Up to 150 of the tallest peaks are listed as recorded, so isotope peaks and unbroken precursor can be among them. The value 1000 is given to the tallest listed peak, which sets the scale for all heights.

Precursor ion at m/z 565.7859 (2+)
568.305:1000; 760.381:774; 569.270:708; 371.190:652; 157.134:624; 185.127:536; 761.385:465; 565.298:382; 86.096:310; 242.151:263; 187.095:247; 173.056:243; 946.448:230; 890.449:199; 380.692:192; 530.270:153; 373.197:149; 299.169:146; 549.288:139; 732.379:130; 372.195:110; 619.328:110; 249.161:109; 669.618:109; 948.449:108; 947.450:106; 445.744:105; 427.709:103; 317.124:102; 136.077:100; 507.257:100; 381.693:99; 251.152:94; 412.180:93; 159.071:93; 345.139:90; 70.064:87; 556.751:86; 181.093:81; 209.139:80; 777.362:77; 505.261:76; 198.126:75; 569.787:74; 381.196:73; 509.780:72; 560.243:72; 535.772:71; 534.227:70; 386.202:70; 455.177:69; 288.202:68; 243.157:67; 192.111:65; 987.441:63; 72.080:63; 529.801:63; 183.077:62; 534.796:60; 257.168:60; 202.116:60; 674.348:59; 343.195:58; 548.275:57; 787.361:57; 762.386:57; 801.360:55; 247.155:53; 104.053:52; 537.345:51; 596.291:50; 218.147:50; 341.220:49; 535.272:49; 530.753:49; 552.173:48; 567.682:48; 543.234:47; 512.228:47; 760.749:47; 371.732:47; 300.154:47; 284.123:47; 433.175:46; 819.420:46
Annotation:
y2 +AK	218.147
y5 +SET	535.272
y7 +PQ	760.381
y7(2+)	380.692
y9 +GE	946.448
y10(2+) +L	530.270
b2 +AL	185.127
b3 +G	242.151
b4 +E	371.190
b6 +PQ	596.291
a2	157.134
a4	343.195
a6	568.305
internal GEP	284.123
internal LGE	300.154
internal QSE	345.139
internal GEPQ	412.180
P immonium	70.064
L/I immonium	86.096
b3 M+1	243.157
b4 M+1	372.195
y7(2+) M+1	381.196
y7 M+1	761.385
y7 M+2	762.386
y9 M+1	947.450
y9 M+2	948.449
Putative peptide: ALGEPQSETAK, very strong, 99%
Formula: C47H79N13O19
Theoretical neutral mass: 1129.5615 Da
Precursor mass error: -3.8 ppm
Share of listed intensity explained: 52%
Bonds covered: 6 of 10
From protein: Cold shock-like protein CspD (cspD, Q88FS3)
Residues whose order the peaks leave open: P5-Q6, S7-T9, A10-K11

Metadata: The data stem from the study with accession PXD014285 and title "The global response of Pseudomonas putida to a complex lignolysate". The sample originates from Pseudomonas putida KT2440. Pseudomonas putida KT2440 was grown on a lignin-derived liquor from sorghum biomass (BCD liquor) and on a model aromatic compound to compare global protein responses. Proteomics of cell pellets was compared across culture conditions and growth times. Recorded for this sample: strain: KT2440; material: cell pellet; time: 10 hours. Proteolytic enzyme: trypsin. Instrument: 6550 iFunnel Q-TOF LC/MS.